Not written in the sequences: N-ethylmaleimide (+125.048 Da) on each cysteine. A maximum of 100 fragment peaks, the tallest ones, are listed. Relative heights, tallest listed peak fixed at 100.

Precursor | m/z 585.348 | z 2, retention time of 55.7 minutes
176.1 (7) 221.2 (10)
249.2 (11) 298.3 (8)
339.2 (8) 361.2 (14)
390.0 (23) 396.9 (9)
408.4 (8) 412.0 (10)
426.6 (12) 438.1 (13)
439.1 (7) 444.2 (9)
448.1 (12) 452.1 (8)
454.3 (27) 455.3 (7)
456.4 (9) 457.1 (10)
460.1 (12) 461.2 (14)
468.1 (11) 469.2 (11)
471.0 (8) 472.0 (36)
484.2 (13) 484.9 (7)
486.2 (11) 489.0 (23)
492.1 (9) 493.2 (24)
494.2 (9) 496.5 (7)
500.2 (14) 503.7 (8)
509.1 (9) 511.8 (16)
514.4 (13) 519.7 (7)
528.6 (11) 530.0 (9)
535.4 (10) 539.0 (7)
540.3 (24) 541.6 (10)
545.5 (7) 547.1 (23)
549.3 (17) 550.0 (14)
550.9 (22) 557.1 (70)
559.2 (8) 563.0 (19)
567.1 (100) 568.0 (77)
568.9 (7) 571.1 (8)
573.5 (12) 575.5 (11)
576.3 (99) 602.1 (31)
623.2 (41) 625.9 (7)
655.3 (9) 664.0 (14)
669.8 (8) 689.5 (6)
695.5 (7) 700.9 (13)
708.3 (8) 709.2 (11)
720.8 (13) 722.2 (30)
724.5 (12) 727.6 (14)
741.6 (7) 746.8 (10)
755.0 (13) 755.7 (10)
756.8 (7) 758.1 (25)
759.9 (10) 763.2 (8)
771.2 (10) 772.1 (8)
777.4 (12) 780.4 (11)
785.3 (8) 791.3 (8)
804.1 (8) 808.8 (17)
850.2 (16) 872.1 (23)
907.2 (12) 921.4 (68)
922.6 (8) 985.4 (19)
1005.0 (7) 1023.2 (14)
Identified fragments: 390.0 y3+ | 412.0 b4+ | 471.0 y4-H2O+ | 472.0 y4-NH3+ | 489.0 y4+ | 493.2 y9++ | 576.3 precursor-H2O++ | 602.1 y5+ | 758.1 y7+ | 763.2 b8-NH3+ | 985.4 y9+
Peptide call: ALLNGVLVQDK, very strong, 99%
Monoisotopic mass: 1168.6816 Da
Explained intensity: 19%
Bonds covered: 5 of 10
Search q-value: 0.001
Precursor neutral mass: 1168.681 Da
Order not fixed by the main ion series: A1-L2, L3-N4, G5-V6, Q9-K11

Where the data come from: Digested with trypsin. MS2 spectra: CID, acquired on Orbitrap Fusion Lumos. Fragments were measured at unit resolution, so match them within 0.5 m/z.